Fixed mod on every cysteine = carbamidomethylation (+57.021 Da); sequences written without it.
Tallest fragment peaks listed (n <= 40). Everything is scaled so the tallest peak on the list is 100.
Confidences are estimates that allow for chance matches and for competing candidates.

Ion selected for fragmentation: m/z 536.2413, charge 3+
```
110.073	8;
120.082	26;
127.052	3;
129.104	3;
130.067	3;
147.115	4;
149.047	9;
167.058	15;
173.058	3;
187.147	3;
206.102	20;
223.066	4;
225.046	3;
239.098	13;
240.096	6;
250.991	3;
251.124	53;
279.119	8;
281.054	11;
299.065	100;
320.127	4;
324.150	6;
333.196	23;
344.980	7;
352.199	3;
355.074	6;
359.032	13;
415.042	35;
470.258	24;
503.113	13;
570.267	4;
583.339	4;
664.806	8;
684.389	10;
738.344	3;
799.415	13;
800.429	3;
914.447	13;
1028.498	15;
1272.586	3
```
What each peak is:
251.124 a_2
120.082 immonium F
470.258 y_3
333.196 y_2
1028.498 y_8
799.415 y_6
914.447 y_7
684.389 y_5
664.806 y_11++
110.073 immonium H
279.119 b_2
324.150 int. HW
320.127 int. FGD
147.115 y_1
583.339 y_4
570.267 y_9-NH3++
738.344 y_12++
129.104 y_1-H2O
352.199 int. TLH
173.058 int. GD
Potential peptides:
#1 MFGDQNDDTLHWK | very high
Chemical formula: C70H99N19O23S | Calculated monoisotopic mass: 1605.6882 Da | Precursor mass error: +8.6 ppm | Intensity explained: 46% | From protein: Interleukin-13 receptor subunit alpha-1 (IL13RA1, P78552) | Residues: 388-400 | Protein's organism: Homo sapiens

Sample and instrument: The biological material was derived from Homo sapiens. Spectra were acquired by HCD fragmentation.